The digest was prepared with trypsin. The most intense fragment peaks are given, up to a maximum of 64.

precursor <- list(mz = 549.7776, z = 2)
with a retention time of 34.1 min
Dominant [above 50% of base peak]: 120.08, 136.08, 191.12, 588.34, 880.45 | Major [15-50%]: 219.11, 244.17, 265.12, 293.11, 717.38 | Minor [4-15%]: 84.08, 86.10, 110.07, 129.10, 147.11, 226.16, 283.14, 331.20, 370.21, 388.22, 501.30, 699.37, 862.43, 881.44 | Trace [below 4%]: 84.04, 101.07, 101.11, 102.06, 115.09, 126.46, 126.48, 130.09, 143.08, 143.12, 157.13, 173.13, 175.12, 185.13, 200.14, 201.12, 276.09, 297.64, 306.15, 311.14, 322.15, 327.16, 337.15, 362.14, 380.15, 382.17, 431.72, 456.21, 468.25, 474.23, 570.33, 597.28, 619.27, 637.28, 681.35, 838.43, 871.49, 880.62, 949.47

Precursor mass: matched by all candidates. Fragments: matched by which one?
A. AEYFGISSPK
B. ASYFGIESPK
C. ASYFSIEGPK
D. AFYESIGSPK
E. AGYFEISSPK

D, AFYESIGSPK. Matched b and y ion counts: 4 for A, 3 for B, 2 for C, 10 for D and 3 for E.

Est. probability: 99%
Ion assignments: 147.11 y1, 244.17 y2, 331.20 y3, 388.22 y4, 501.30 y5, 588.34 y6, 717.38 y7, 880.45 y8, 219.11 b2, 382.17 b3, 129.10 y1-18, 130.09 y1-17, 226.16 y2-18, 370.21 y4-18, 570.33 y6-18, 699.37 y7-18, 862.43 y8-18, 431.72 y8-18^2+, 191.12 a2, 173.13 SI-28 internal, 201.12 SI internal, 265.12 YE-28 internal, 283.14 FY-28 internal, 293.11 YE internal, 311.14 FY internal, 362.14 YES-18 internal, 380.15 YES internal, 84.04 imm(E-18), 84.08 imm(K-17), 86.10 imm(L/I), 101.11 imm(K), 102.06 imm(E), 120.08 imm(F), 136.08 imm(Y)